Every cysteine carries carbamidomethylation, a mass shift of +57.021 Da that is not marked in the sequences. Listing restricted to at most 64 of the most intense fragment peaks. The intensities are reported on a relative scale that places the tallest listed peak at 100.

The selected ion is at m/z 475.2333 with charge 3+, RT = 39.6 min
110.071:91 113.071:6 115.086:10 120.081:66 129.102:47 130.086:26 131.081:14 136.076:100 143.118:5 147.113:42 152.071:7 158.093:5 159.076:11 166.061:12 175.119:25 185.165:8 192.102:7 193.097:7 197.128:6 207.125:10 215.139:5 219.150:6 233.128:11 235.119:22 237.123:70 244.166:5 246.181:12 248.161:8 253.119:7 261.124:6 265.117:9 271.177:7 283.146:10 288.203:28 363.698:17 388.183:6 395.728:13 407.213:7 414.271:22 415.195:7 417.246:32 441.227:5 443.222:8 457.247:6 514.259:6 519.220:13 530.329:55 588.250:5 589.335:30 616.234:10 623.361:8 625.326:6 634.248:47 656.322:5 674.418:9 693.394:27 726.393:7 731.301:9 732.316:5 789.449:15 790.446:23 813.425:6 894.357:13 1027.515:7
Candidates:
1. KSDGMDPYIELR (99%)
PTMs: none; Formula: C61H98N16O21S; Theoretical neutral mass: 1422.6813 Da; Precursor error: -2.3 ppm; Intensity explained: 36%; Backbone bonds with an ion: 8 of 11; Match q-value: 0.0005; Taxon: Mus musculus; Specificity: one end was not made by the enzyme
Interpreted peaks:
m/z 136.076: immonium Y
m/z 530.329: y4
m/z 634.248: b6
m/z 417.246: y3
m/z 288.203: y2
m/z 693.394: y5
m/z 175.119: y1
m/z 790.446: y6
m/z 519.220: b5
m/z 894.357: b8
m/z 395.728: y6++
m/z 616.234: b6-H2O
m/z 731.301: b7
m/z 271.177: y2-NH3
m/z 388.183: b4
m/z 158.093: y1-NH3

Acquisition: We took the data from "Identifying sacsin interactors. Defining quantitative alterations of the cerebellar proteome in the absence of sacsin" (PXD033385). Species listed for the study: Homo sapiens and Mus musculus. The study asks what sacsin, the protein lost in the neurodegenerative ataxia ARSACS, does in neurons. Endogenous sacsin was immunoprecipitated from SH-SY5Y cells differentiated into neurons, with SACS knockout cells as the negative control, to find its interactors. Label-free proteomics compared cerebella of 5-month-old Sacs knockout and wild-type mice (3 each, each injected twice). Sample conditions: strain: C57BL/6; material: cerebellum; genotype: wild type; extract: whole tissue lysate (8 M urea); method: Orbitrap Exploris 480. Digested with trypsin. Fragmentation was carried out by HCD.